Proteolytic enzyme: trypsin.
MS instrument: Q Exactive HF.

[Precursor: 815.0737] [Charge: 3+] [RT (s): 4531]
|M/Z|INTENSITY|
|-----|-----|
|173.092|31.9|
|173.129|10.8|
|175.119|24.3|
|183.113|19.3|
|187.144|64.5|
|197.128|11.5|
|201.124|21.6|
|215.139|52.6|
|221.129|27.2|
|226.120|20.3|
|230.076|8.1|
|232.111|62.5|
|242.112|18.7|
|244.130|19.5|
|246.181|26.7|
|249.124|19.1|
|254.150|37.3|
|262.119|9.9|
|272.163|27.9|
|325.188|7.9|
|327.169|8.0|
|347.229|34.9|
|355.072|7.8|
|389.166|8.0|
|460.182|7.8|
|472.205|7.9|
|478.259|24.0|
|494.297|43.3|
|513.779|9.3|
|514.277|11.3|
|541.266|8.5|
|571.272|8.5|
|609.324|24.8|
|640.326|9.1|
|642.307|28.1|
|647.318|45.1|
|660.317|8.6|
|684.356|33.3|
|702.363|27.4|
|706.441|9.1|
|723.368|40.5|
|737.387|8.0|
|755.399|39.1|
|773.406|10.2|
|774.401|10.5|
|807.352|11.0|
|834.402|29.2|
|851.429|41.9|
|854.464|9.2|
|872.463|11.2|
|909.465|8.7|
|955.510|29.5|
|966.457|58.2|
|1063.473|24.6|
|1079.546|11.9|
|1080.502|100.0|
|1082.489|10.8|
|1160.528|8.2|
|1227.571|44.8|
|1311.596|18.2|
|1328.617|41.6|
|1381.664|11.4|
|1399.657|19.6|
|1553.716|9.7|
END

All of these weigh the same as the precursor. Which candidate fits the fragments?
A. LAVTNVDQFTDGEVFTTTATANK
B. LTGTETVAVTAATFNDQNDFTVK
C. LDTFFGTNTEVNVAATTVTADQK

Option B.

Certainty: confident
Ions assigned: {"1080.502": "y9", "187.144": "a2", "966.457": "y8", "215.139": "b2", "1227.571": "y10", "494.297": "y4", "851.429": "y7", "1328.617": "y11", "723.368": "y6", "755.399": "b8-H2O", "254.150": "b3-H2O", "347.229": "y3", "684.356": "b7-H2O", "173.092": "TA internal", "955.510": "b10-H2O", "834.402": "y7-NH3", "272.163": "b3", "702.363": "b7", "221.129": "TF-CO internal", "246.181": "y2", "609.324": "y5", "1063.473": "y9-NH3", "201.124": "TV internal", "226.120": "TAA-H2O internal", "1399.657": "y12", "244.130": "TAA internal", "183.113": "TV-H2O internal", "249.124": "TF internal", "1311.596": "y11-NH3", "197.128": "b2-H2O", "872.463": "b9", "173.129": "TV-CO internal", "773.406": "b8", "262.119": "FN internal", "1553.716": "y14-H2O", "854.464": "b9-H2O", "230.076": "ND internal", "389.166": "TGTE internal"}